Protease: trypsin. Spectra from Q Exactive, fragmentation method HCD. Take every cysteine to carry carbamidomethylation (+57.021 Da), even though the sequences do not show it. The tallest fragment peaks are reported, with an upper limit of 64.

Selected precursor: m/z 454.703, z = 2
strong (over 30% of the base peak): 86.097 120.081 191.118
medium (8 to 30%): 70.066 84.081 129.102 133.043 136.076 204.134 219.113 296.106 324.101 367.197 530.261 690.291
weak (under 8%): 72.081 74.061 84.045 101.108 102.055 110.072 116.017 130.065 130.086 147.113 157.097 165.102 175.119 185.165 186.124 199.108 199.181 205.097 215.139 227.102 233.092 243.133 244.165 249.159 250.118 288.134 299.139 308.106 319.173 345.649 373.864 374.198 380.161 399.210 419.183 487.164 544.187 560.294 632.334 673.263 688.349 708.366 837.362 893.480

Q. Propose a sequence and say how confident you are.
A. AFCYYGK [high]

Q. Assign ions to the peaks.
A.
120.081  immonium F
191.118  a2
204.134  y2
367.197  y3
129.102  y1-H2O
690.291  y5
136.076  immonium Y
133.043  immonium C(cam)
296.106  CY-CO internal
324.101  CY internal
84.081  immonium K-NH3
219.113  b2
530.261  y4
147.113  y1
487.164  CYY internal
130.086  y1-NH3
186.124  y2-H2O
308.106  FC internal
345.649  y5++
419.183  y6++
837.362  y6
673.263  y5-NH3
544.187  CYYG internal
101.108  immonium K